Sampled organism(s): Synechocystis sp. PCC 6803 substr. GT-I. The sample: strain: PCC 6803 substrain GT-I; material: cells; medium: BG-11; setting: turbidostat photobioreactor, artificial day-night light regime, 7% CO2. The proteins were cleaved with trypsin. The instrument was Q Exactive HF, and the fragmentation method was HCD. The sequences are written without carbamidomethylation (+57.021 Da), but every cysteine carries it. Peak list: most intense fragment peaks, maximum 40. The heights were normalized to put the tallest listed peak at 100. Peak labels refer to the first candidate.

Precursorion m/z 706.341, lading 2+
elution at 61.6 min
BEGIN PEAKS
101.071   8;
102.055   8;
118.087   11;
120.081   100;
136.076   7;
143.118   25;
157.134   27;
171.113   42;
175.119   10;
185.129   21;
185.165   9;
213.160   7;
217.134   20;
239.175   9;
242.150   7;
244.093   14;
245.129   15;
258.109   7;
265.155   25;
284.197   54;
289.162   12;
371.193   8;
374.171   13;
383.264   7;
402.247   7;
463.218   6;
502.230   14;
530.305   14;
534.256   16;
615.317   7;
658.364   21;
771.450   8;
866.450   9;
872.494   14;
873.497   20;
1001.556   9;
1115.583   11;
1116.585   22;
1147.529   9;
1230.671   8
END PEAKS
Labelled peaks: 118.09 (y1+ +V), 265.16 (y2+ +F), 185.13 (b2+ +AI), 371.19 (b4+ +AD), 534.26 (b5+ +Y), 1147.53 (b10+), 157.13 (a2+), 463.22 (int. IADY), 101.07 (immonium Q), 102.06 (immonium E), 120.08 (immonium F), 136.08 (immonium Y)
Best candidate: AIADYLQENEFV
Est. probability: 90%
Molecular formula: C64H94N14O22 | Explained intensity: 37% | Backbone bonds with an ion: 5 of 11 | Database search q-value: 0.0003 | Measured neutral mass: 1410.667 Da